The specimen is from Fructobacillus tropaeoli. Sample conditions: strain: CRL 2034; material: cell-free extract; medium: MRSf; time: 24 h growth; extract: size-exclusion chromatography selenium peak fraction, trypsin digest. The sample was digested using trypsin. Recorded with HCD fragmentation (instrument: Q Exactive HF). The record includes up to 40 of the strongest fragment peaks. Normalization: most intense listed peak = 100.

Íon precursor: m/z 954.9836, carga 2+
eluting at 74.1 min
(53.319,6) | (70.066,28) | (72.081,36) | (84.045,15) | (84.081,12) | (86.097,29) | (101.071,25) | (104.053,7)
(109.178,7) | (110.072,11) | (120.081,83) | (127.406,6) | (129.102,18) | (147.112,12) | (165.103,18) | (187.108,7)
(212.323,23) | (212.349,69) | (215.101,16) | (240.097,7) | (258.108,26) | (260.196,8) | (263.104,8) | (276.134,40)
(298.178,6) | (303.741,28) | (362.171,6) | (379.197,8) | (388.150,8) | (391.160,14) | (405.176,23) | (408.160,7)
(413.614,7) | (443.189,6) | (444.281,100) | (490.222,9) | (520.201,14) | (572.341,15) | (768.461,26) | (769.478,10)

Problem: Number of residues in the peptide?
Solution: Length: 17 residues.

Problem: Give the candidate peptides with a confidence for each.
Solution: VDFQEFMIMPVGAPSIK (99%)

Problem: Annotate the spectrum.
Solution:
Imm-P: 70.066
Imm-V: 72.081
Imm-E-H2O: 84.045
Imm-K-NH3: 84.081
Imm-L/I: 86.097
Imm-Q: 101.071
Imm-M: 104.053
Imm-F: 120.081
y1-H2O+: 129.102
y1+: 147.112
a2+: 187.108
b2+: 215.101
int QE-H2O: 240.097
int QE: 258.108
y2+: 260.196
int DF: 263.104
int FQ: 276.134
int PSI: 298.178
b3+: 362.171
int DFQ: 391.160
int FQE: 405.176
int EFM: 408.160
y4+: 444.281
b4+: 490.222
int DFQE: 520.201
y6+: 572.341
y8+: 768.461